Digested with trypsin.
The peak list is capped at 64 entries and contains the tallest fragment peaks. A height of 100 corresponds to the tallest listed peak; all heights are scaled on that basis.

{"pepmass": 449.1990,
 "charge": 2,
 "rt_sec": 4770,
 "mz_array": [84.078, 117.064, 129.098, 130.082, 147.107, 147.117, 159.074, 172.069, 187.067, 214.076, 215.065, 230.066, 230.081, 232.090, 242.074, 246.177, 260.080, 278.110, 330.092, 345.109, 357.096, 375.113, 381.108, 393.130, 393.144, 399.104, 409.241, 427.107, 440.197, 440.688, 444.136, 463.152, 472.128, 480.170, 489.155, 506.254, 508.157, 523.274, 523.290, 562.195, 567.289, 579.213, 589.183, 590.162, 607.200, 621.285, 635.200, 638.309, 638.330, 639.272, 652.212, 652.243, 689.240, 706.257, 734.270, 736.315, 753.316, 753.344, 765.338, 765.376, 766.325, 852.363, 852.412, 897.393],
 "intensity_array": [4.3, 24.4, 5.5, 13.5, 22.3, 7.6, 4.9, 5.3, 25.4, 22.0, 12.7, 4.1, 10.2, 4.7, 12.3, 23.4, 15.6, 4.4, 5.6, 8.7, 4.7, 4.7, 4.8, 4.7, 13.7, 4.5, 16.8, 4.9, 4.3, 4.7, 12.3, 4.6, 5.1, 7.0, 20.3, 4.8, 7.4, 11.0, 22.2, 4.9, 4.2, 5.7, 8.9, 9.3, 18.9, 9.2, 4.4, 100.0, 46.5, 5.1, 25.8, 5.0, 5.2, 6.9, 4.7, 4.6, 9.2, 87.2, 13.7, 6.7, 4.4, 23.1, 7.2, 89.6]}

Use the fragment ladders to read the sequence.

From precursor m/z 449.1990 and charge 2+, the neutral mass comes to 896.383 Da.

Start at 19.018 (water plus a proton) and follow the y series from the C-terminus:
y2 246.177: +227.159 = maybe K + V; order not shown
y3 409.241: +163.064 = Y
y4 523.290: +114.049 = N
y5 638.309: +115.019 = D
y6 753.344: +115.035 = D
Intact peptide (MH+) less the final y ion: 144.05 = S with the terminal +57.02

b ions: N-terminus first, starting mass one proton (1.007):
b(n) 375.113: +374.106 = an unassigned stretch
b(n) 489.155: +114.042 = N
b(n) 652.212: +163.057 = Y
Difference between MH+ less water and the last b ion: 227.17 = maybe K + V; order not shown

Result: [Carbamidomethyl]-SDDNY[gap 227.159], incomplete where a mass is shown.

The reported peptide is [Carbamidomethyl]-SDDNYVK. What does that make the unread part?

Gap 227.159 -> VK (227.163)
Total: 896.388 Da calculated, 896.383 Da from the precursor.

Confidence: 85%
Peak assignments:
- 117.064: a(1)
- 232.090: a(2)
- 242.074: b(2)-H2O
- 246.177: y(2)
- 278.110: int NY
- 357.096: b(3)-H2O
- 375.113: b(3)
- 409.241: y(3)
- 440.197: precursor-H2O^2
- 440.688: precursor-NH3^2
- 472.128: b(4)-NH3
- 489.155: b(4)
- 506.254: y(4)-NH3
- 523.290: y(4)
- 621.285: y(5)-NH3
- 635.200: b(5)-NH3
- 638.309: y(5)
- 652.212: b(5)
- 734.270: b(6)-NH3
- 736.315: y(6)-NH3
- 753.344: y(6)
- 897.393: precursor